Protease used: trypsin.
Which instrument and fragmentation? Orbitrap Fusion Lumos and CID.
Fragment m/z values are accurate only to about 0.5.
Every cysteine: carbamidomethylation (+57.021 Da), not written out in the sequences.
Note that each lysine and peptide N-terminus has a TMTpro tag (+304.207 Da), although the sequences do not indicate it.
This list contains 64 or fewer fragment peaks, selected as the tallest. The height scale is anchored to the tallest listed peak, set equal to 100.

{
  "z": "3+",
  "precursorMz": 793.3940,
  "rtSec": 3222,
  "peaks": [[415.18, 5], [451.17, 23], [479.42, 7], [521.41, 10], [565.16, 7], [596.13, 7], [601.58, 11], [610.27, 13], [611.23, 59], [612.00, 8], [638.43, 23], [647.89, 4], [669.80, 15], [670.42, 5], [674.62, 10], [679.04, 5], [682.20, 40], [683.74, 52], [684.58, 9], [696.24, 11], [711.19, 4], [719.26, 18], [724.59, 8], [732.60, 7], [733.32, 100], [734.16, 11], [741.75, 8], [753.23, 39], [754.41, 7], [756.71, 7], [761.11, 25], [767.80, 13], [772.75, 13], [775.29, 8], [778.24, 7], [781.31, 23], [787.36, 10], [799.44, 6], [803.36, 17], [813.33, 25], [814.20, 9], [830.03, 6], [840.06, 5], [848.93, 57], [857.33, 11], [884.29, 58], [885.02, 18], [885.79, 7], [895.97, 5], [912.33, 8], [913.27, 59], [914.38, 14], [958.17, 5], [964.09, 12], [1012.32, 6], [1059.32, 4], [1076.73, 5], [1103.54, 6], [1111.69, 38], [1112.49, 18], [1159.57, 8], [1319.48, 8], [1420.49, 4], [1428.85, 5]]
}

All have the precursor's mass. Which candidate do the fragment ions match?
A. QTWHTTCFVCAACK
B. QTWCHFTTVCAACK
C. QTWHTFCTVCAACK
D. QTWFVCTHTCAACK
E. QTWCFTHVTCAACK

A, which is QTWHTTCFVCAACK. Count of matched b and y ions: 23 for A, 13 for B, 19 for C, 12 for D and 11 for E.

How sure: confident, 99%
Assigned peaks: 451.17 y1, 611.23 y2, 682.20 y3, 753.23 y4, 913.27 y5, 1012.32 y6, 1159.57 y7, 1319.48 y8, 1420.49 y9, 711.19 y9^2+, 761.11 y10^2+, 830.03 y11^2+, 857.33 b4, 1059.32 b6, 610.27 b7^2+, 683.74 b8^2+, 733.32 b9^2+, 813.33 b10^2+, 848.93 b11^2+, 884.29 b12^2+, 674.62 b8-H2O^2+, 601.58 b7-NH3^2+ or b7-H2O^2+, 787.36 p-H2O^3+, 754.41 y4 isotope, 914.38 y5 isotope